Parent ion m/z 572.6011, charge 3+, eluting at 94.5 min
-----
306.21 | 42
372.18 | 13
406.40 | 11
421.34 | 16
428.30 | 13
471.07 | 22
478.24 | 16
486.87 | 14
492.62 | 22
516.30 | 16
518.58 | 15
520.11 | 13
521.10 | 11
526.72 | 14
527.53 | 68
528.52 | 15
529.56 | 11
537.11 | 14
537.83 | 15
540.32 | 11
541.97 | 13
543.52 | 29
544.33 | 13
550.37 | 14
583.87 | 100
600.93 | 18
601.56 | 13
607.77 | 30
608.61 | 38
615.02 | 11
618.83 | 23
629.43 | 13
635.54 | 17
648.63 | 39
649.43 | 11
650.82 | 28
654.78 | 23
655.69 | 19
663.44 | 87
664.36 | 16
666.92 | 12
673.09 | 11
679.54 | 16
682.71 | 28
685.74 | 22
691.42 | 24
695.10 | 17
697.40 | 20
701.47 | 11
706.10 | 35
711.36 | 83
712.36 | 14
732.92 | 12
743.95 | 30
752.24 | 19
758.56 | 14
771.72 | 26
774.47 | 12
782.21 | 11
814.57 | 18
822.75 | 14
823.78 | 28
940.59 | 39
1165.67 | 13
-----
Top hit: HSTEQIDELLEDMR (very strong, 99%)
Modifications: none
Elemental formula: C70H114N20O28S
Monoisotopic mass: 1714.7832 Da
Share of listed intensity explained: 36%
Cleavages seen: 7 of 13
Measured neutral mass: 1714.781 Da
Order not fixed by the main ion series: H1-D7
Peak labels:
583.87	b10^2
663.44	y5
527.53	b9^2
306.21	y2
940.59	b8
648.63	b11^2
706.10	b12^2
771.72	b13^2
471.07	b8^2
664.36	y5+i
421.34	y3
550.37	y4
406.40	b7^2

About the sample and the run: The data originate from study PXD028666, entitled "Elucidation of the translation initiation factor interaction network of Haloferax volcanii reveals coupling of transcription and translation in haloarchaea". In terms of species, the sample is from Haloferax volcanii. The digesting enzyme was trypsin. Spectra from LTQ Orbitrap Velos, fragmentation method CID. Expect fragment mass errors of up to 0.5 m/z.